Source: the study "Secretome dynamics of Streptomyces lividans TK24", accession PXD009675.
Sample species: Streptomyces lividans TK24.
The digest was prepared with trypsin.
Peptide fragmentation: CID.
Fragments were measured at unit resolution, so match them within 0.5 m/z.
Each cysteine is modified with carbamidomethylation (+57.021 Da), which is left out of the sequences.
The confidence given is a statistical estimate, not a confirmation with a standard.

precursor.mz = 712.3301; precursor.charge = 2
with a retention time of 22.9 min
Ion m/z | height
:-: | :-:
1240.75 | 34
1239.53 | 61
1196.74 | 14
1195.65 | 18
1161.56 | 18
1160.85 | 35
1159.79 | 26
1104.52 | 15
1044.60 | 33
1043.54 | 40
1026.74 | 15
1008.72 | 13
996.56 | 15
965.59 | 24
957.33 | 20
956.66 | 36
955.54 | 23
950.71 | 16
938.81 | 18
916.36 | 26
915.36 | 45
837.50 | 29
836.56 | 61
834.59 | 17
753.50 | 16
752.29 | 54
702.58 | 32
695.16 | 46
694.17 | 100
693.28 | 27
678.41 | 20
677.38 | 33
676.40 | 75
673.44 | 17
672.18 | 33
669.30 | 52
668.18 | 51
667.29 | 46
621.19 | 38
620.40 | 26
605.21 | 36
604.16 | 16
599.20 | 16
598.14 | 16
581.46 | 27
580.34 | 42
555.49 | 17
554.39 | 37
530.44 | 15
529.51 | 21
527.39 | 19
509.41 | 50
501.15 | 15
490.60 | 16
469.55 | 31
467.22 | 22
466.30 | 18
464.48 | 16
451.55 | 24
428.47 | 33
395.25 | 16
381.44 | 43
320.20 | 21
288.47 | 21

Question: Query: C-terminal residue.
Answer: Arginine, i.e. R.

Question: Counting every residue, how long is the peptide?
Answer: Length: 12 residues.

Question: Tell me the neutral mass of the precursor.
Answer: By the relation M = (m/z − 1.00728) × 2, M is 1422.646 Da.

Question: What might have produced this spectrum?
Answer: SPPVQYFDDEAR, probability 99%

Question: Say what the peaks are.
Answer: 509.41 [b5], 605.21 [y5], 620.40 [y10^2+], 672.18 [b6], 752.29 [y6], 915.36 [y7], 1043.54 [y8], 1044.60 [y8 isotope], 1161.56 [b10-NH3], 1239.53 [y10]

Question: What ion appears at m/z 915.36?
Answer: Identity of m/z 915.36: y7 - the last 7 residues (YFDDEAR), charge 1+.

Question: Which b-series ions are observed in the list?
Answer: b5 and b6.